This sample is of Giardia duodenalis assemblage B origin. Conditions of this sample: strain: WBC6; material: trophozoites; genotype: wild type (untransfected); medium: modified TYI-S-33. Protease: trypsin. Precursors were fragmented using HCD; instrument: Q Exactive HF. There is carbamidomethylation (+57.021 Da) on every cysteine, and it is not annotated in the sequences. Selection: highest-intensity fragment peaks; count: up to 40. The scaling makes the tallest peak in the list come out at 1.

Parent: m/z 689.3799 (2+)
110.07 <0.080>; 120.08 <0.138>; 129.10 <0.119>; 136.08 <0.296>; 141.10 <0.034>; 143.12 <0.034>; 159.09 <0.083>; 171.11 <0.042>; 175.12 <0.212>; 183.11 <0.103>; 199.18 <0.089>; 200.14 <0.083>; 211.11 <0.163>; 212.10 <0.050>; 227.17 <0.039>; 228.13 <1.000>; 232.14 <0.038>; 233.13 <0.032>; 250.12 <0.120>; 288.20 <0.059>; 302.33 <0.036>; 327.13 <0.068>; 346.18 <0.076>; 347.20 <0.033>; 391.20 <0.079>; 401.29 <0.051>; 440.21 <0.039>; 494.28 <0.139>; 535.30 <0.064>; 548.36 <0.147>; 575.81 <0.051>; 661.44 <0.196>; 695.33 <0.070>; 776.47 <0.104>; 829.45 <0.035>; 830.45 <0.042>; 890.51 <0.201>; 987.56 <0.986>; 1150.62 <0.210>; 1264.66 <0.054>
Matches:
#1 INYPNDIFLIR (confidence 0.99)
PTMs: none
Elemental formula: C65H100N16O17
Monoisotopic mass: 1376.7452 Da
Precursor mass error: +0.0 ppm
Bonds covered: 10 of 10
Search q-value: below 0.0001
Order taken from the database: none
Fragment annotation:
110.07 <0.080> [?]; 120.08 <0.138> [imm. F]; 129.10 <0.119> [?]; 136.08 <0.296> [imm. Y]; 141.10 <0.034> [?]; 143.12 <0.034> [?]; 159.09 <0.083> [?]; 171.11 <0.042> [?]; 175.12 <0.212> [y1]; 183.11 <0.103> [?]; 199.18 <0.089> [internal-LI-CO]; 200.14 <0.083> [a2]; 211.11 <0.163> [b2-NH3]; 212.10 <0.050> [internal-PN]; 227.17 <0.039> [internal-LI]; 228.13 <1.000> [b2]; 232.14 <0.038> [?]; 233.13 <0.032> [?]; 250.12 <0.120> [?]; 288.20 <0.059> [y2]; 302.33 <0.036> [?]; 327.13 <0.068> [internal-PND]; 346.18 <0.076> [?]; 347.20 <0.033> [?]; 391.20 <0.079> [b3]; 401.29 <0.051> [y3]; 440.21 <0.039> [internal-PNDI]; 494.28 <0.139> [y8++]; 535.30 <0.064> [?]; 548.36 <0.147> [y4]; 575.81 <0.051> [y9++]; 661.44 <0.196> [y5]; 695.33 <0.070> [?]; 776.47 <0.104> [y6]; 829.45 <0.035> [?]; 830.45 <0.042> [?]; 890.51 <0.201> [y7]; 987.56 <0.986> [y8]; 1150.62 <0.210> [y9]; 1264.66 <0.054> [y10]